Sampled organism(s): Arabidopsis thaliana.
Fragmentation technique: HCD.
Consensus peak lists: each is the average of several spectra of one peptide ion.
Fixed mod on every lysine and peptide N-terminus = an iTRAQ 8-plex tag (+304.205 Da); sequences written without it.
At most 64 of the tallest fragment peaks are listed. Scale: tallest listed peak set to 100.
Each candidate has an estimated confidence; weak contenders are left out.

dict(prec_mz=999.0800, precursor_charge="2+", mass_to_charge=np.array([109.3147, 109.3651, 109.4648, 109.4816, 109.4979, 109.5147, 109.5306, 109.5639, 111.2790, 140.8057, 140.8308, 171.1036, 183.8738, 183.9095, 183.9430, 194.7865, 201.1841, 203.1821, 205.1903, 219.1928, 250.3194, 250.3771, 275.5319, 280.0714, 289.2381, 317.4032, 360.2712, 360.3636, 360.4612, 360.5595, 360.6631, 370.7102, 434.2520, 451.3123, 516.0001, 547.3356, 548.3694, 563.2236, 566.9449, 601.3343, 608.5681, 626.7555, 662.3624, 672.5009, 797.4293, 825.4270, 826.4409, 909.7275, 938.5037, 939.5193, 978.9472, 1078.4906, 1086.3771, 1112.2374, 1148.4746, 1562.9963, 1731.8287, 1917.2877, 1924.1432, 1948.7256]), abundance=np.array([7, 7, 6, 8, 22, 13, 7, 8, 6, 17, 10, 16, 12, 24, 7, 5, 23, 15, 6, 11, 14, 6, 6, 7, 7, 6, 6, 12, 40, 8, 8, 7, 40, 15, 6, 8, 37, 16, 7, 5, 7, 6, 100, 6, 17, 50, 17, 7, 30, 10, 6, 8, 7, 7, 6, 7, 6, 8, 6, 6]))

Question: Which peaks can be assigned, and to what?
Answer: [(451.3123, "y1 +K"), (548.3694, "y2 +P"), (434.2520, "b1 +E"), (547.3356, "b2 +L"), (662.3624, "b3 +D"), (825.4270, "b4 +Y"), (938.5037, "b5 +L"), (797.4293, "a4"), (826.4409, "b4 iso1"), (939.5193, "b5 iso1")]

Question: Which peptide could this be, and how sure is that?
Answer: ELDYLVGAVANPK
How sure: confident
Other contenders: n/a

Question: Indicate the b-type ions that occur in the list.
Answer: b1, b2, b3, b4 and b5.

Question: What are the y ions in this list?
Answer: y1 and y2.

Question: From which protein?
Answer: Phosphoglycerate kinase 3, cytosolic (PGK3, Q9SAJ4), residues 179 to 191.